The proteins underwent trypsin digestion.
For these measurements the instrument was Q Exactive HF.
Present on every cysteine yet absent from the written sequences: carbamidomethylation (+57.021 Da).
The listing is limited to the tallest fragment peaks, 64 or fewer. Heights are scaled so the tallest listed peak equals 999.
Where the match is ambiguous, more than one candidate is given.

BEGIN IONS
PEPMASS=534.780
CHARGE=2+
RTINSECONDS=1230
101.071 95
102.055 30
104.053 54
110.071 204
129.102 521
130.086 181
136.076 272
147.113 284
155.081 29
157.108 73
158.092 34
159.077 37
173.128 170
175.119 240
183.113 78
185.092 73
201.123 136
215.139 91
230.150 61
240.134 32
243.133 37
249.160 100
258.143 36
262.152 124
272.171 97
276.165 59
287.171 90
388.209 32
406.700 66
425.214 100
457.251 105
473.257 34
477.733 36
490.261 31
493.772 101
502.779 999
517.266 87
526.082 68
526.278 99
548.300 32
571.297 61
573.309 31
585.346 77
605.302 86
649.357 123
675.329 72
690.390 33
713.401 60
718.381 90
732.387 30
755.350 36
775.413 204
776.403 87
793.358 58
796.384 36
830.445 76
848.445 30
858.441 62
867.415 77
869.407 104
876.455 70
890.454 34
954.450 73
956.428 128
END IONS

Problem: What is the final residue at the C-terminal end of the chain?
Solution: Lysine [K].

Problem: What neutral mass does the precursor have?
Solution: 1067.545 Da. Working: subtract the proton mass 1.00728 from the m/z, then multiply by 2.

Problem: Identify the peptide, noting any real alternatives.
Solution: RPSYTLGM(+15.99)K 98%

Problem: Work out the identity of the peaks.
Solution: 502.78 = parent-CH4SO²⁺, 129.10 = y1-H2O, 147.11 = y1, 136.08 = immonium Y, 775.41 = b7, 130.09 = y1-NH3, 287.17 = y3-CH4SO, 718.38 = b6, 605.30 = b5, 858.44 = b8-CH4SO, 230.15 = y2-CH4SO, 104.05 = immonium M, 690.39 = a6, 388.21 = b7²⁺, 848.45 = y8-CH4SO

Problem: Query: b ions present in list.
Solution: b5, b6 and b7.

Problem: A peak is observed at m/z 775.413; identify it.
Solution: The annotation at m/z 775.413 is b7, which stands for the first 7 residues (RPSYTLG), charge 1+.

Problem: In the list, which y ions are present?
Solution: y1.